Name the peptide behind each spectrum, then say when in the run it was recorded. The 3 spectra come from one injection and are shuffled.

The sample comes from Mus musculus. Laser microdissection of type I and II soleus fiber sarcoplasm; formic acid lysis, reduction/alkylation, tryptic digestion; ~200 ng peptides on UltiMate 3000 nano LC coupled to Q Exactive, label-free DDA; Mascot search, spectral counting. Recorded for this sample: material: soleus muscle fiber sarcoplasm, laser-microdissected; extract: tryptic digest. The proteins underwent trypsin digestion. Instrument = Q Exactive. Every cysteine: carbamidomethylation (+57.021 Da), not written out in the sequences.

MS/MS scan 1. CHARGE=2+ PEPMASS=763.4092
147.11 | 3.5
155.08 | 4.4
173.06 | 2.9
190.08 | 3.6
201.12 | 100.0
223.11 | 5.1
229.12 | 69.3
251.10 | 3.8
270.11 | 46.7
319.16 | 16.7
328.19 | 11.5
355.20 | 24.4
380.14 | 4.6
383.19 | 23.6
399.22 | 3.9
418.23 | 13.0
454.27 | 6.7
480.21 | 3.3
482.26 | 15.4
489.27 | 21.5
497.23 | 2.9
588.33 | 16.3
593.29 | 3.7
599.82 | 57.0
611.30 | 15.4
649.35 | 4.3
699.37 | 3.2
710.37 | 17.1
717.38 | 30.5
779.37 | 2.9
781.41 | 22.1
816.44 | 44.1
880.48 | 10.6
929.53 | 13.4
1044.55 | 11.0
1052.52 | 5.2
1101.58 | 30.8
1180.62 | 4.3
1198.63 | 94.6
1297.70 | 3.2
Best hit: DIVPGDIVEVAVGDK
Est. probability: 0.99
Other contenders: n/a
Fragment annotation: 147.11: y1 | 319.16: y3 | 418.23: y4 | 489.27: y5 | 588.33: y6 | 717.38: y7 | 816.44: y8 | 929.53: y9 | 1044.55: y10 | 1101.58: y11 | 1198.63: y12 | 599.82: y12^2 | 1297.70: y13 | 649.35: y13^2 | 229.12: b2 | 328.19: b3 | 482.26: b5 | 710.37: b7 | 699.37: y7-H2O | 1180.62: y12-H2O | 201.12: a2 | 454.27: a5 | 155.08: PG internal | 173.06: GD internal | 270.11: PGD internal | 383.19: PGDI internal | 399.22: VEVA internal | 611.30: PGDIVE internal
Recorded at 86.8 min

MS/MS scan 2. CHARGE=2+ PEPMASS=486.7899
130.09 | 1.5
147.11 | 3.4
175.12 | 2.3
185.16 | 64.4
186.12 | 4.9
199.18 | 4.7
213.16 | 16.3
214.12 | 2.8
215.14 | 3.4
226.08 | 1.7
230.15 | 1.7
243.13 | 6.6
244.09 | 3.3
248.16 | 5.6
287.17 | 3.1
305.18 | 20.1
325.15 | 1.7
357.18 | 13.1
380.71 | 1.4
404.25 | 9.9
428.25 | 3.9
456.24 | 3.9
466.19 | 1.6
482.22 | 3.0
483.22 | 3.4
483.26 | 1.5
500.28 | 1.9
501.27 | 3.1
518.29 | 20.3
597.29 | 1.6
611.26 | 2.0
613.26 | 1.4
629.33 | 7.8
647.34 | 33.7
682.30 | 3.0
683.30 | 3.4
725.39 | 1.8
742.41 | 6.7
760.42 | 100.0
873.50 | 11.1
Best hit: VIIENVGTK
Est. probability: 0.99
Other contenders: n/a
Fragment annotation: 147.11: y1 | 248.16: y2 | 305.18: y3 | 404.25: y4 | 518.29: y5 | 647.34: y6 | 760.42: y7 | 380.71: y7^2 | 873.50: y8 | 213.16: b2 | 130.09: y1-NH3 | 230.15: y2-H2O | 287.17: y3-H2O | 500.28: y5-H2O | 501.27: y5-NH3 | 629.33: y6-H2O | 742.41: y7-H2O | 428.25: y8-H2O^2 | 185.16: a2 | 186.12: NV-CO internal | 214.12: NV internal | 215.14: IE-CO internal | 226.08: EN-H2O internal | 243.13: IE internal | 244.09: EN internal | 357.18: IEN internal | 456.24: IENV internal
Recorded at 36.8 min

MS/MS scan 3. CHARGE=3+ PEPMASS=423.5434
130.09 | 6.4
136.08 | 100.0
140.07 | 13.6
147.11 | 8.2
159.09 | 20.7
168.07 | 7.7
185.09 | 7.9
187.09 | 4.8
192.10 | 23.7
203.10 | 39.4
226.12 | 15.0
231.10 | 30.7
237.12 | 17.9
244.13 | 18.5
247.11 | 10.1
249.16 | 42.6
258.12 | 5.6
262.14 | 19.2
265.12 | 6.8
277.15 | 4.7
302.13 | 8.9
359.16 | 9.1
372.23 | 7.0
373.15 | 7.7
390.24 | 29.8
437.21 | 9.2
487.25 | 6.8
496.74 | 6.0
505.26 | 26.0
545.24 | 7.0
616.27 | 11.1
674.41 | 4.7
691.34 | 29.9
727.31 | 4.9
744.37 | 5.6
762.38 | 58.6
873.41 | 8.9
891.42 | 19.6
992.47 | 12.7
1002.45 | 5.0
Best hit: LYTEAWDKDK
Est. probability: 0.99
Other contenders: n/a
Fragment annotation: 147.11: y1 | 262.14: y2 | 390.24: y3 | 505.26: y4 | 691.34: y5 | 762.38: y6 | 891.42: y7 | 992.47: y8 | 496.74: y8^2 | 277.15: b2 | 130.09: y1-NH3 | 244.13: y2-H2O | 372.23: y3-H2O | 487.25: y4-H2O | 744.37: y6-H2O | 873.41: y7-H2O | 437.21: y7-H2O^2 | 249.16: a2 | 203.10: TE-CO internal | 231.10: TE internal | 237.12: YT-CO internal | 247.11: YT-H2O internal | 258.12: AW internal | 265.12: YT internal | 302.13: TEA internal | 359.16: DKD internal | 373.15: AWD internal | 545.24: WDKD internal | 136.08: imm Y | 159.09: imm W
Recorded at 33.1 min